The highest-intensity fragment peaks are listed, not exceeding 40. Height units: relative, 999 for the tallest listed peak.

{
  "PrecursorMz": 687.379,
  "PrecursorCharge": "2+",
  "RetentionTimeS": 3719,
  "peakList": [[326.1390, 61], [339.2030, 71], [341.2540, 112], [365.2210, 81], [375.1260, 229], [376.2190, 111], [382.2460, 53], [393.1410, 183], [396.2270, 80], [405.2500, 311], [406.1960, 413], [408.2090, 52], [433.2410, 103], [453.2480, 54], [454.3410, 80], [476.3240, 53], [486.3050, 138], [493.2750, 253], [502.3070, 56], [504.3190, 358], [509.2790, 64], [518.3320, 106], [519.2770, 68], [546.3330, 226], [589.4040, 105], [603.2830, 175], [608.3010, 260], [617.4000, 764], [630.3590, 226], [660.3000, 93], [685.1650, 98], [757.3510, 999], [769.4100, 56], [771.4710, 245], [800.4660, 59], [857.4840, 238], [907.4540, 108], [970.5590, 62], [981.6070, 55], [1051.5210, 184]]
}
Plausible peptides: {"VIKYLPGPLQDM": "50%", "VLKYLPGPLQDM": "50%"}
Leucine and isoleucine cannot be told apart here.
Observed mass: 1372.743 Da
What each peak is for the first candidate:
  757.3510 y7
  617.4000 b5
  504.3190 b4
  405.2500 int(IKY)
  608.3010 int(PGPLQD)
  493.2750 int(PGPLQ)
  771.4710 b7
  375.1260 y3-H2O
  546.3330 b10-H2O^2
  393.1410 y3
  603.2830 y5
  486.3050 b4-H2O
  341.2540 b3
  518.3320 int(IKYL)
  589.4040 a5
  660.3000 y6
  339.2030 int(PLQ)
  981.6070 b9
  476.3240 a4

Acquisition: Species of origin: Camelus dromedarius. Sample details: run type: fraction series; material: supraoptic nucleus; setting: winter; extract: aqueous 2,5-dihydroxybenzoic acid extract, C18 HPLC fraction. No protease step here; the peptides were measured undigested. MS instrument: impact HD.